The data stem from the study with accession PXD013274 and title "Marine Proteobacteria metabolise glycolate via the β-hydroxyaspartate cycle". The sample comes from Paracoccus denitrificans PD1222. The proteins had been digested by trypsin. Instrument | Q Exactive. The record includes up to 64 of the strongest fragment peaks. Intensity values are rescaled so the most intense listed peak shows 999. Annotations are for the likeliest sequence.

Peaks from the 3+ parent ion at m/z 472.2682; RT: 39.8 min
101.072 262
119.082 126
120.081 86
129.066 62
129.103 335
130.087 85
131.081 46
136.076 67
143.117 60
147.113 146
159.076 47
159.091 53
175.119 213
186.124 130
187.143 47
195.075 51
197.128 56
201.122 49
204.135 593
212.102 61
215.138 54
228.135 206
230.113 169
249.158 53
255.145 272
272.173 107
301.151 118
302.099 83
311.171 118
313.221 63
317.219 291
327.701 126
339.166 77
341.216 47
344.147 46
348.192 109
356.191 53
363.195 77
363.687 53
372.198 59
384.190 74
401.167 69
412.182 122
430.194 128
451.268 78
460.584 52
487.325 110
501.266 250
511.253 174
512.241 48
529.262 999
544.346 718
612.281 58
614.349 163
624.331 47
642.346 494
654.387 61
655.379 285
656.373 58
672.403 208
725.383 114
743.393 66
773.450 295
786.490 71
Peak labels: y1 (147.113) | y2 (204.135) | y3 (317.219) | y5 (487.325) | y6 (544.346) | y7 (672.403) | y8 (773.450) | b2 (186.124) | b3 (301.151) | b4 (430.194) | b5 (529.262) | b6 (642.346) | b7 (743.393) | b7++ (372.198) | y1-H2O (129.103) | y1-NH3 (130.087) | y7-NH3 (655.379) | b4-H2O (412.182) | b5-H2O (511.253) | b6-H2O (624.331) | b7-H2O (725.383) | b7-H2O++ (363.195) | b7-NH3++ (363.687) | a5 (501.266) | a6 (614.349) | internal-IT-CO (187.143) | internal-IT-H2O (197.128) | internal-TQ-H2O (212.102) | internal-IT (215.138) | internal-GGL (228.135) | internal-TQ (230.113) | internal-GDE (302.099) | internal-GGLI (341.216) | internal-DEV (344.147) | internal-QGGL (356.191) | internal-GDEV (401.167) | immonium Q (101.072)
Leading candidate: KGDEVITQGGLIGK
P(correct): 99%
Modifications: none
Chemical formula: C61H107N17O21
Theoretical neutral mass: 1413.7827 Da
Precursor mass error: +0.0 ppm
Share of listed intensity explained: 76%
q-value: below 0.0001
Protein: Sec translocon accessory complex subunit YajC (Pden_1417, A1B1X4)
Species: Paracoccus denitrificans
Residues the ladder does not order: K1-G2, G10-L11